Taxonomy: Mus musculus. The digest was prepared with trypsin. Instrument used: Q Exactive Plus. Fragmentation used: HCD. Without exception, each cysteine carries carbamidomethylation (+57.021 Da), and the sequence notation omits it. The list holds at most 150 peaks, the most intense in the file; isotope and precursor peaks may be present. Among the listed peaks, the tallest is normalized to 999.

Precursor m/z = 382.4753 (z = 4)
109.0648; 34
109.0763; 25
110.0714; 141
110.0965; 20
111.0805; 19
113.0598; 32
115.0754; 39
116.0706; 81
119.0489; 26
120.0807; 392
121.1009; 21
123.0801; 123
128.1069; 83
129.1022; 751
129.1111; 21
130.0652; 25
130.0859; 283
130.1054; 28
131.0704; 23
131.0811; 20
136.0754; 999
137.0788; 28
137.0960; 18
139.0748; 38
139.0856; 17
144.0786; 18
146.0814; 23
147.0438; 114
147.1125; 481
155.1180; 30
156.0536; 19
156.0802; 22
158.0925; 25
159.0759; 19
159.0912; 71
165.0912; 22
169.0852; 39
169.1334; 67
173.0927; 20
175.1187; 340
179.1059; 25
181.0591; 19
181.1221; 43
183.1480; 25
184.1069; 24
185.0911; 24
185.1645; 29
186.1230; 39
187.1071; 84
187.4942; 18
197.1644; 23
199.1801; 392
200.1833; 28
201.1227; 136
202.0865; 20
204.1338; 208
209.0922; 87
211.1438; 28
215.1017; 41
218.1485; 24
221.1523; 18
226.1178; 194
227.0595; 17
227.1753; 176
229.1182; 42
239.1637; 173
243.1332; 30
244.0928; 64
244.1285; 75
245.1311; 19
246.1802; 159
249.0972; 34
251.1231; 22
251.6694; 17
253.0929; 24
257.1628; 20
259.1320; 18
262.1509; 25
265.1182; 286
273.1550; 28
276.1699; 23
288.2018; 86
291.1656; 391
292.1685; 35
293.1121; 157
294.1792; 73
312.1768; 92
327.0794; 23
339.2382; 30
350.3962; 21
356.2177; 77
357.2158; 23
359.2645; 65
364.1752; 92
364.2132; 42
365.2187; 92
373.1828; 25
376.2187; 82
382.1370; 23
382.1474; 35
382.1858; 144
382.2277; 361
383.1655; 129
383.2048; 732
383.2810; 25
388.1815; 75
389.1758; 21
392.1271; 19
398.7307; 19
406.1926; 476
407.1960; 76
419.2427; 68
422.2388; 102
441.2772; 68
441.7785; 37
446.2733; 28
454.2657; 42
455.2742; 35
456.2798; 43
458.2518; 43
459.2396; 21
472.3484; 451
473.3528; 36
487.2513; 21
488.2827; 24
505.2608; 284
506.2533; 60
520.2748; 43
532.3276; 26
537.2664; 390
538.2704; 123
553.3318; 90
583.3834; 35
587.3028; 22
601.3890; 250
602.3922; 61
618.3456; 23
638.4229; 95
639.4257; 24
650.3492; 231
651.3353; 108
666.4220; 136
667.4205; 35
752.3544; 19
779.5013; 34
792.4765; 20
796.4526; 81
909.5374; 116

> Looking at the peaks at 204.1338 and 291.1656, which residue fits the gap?
Delta = 87.0318; match: serine (S) (residue mass 87.0320).

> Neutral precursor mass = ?
1525.872 Da, from (m/z − 1.00728) × 4.

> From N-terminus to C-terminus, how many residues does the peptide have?
14 amino acid residues.

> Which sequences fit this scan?
#1 DKPLKDVIIVDSGK [99%]

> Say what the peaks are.
* 147.1125 = y1
* 204.1338 = y2
* 291.1656 = y3
* 406.1926 = y4
* 505.2608 = y5
* 618.3456 = y6
* 244.1285 = b2
* 454.2657 = b4
* 796.4526 = b7
* 398.7307 = b7++
* 909.5374 = b8
* 129.1022 = y1-H2O
* 130.0859 = y1-NH3
* 186.1230 = y2-H2O
* 187.1071 = y2-NH3
* 273.1550 = y3-H2O
* 388.1815 = y4-H2O
* 487.2513 = y5-H2O
* 357.2158 = y7-H2O++
* 226.1178 = b2-H2O
* 339.2382 = int. KPL
* 456.2798 = int. LKDV
* 553.3318 = int. PLKDV
* 666.4220 = int. PLKDVI
* 245.1311 = b2 M+1
* 292.1685 = y3 M+1
* 407.1960 = y4 M+1
* 667.4205 = int. PLKDVI M+1

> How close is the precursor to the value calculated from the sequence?
Theory gives m/z 382.4752; the error is then +0.4 ppm.

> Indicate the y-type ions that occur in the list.
y1, y2, y3, y4, y5 and y6.

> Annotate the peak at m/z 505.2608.
Peak m/z 505.2608 -> y5: the last 5 residues (VDSGK), charge 1+.